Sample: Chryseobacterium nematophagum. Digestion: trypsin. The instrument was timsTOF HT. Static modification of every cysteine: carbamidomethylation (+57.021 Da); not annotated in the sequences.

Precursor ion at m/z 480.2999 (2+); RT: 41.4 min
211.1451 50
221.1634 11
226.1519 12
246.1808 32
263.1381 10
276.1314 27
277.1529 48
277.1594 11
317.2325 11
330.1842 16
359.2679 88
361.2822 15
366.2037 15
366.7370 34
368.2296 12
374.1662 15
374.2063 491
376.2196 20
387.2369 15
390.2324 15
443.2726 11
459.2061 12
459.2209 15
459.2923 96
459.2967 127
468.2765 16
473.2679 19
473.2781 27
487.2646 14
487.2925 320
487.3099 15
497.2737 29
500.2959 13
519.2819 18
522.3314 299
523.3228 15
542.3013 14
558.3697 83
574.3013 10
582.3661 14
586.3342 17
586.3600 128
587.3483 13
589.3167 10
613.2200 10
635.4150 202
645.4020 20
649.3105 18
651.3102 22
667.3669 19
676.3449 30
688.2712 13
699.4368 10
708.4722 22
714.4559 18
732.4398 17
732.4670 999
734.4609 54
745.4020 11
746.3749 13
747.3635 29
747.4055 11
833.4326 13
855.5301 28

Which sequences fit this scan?
1. NIPIYLVK (0.99)

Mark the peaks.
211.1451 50 int. IP
221.1634 11 ?
226.1519 12 ?
246.1808 32 y2
263.1381 10 ?
276.1314 27 ?
277.1529 48 int. IY
277.1594 11 ?
317.2325 11 ?
330.1842 16 ?
359.2679 88 y3
361.2822 15 ?
366.2037 15 ?
366.7370 34 y6++
368.2296 12 ?
374.1662 15 ?
374.2063 491 int. PIY
376.2196 20 ?
387.2369 15 ?
390.2324 15 ?
443.2726 11 ?
459.2061 12 ?
459.2209 15 ?
459.2923 96 ?
459.2967 127 ?
468.2765 16 ?
473.2679 19 ?
473.2781 27 ?
487.2646 14 ?
487.2925 320 int. IPIY
487.3099 15 ?
497.2737 29 ?
500.2959 13 ?
519.2819 18 ?
522.3314 299 y4
523.3228 15 ?
542.3013 14 ?
558.3697 83 ?
574.3013 10 ?
582.3661 14 ?
586.3342 17 ?
586.3600 128 int. PIYLV
587.3483 13 ?
589.3167 10 ?
613.2200 10 ?
635.4150 202 y5
645.4020 20 ?
649.3105 18 ?
651.3102 22 ?
667.3669 19 ?
676.3449 30 ?
688.2712 13 ?
699.4368 10 ?
708.4722 22 ?
714.4559 18 ?
732.4398 17 ?
732.4670 999 y6
734.4609 54 ?
745.4020 11 ?
746.3749 13 ?
747.3635 29 ?
747.4055 11 ?
833.4326 13 ?
855.5301 28 ?

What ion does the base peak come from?
The peak at m/z 732.4670 comes from y6, that is, the last 6 residues (PIYLVK), charge 1+.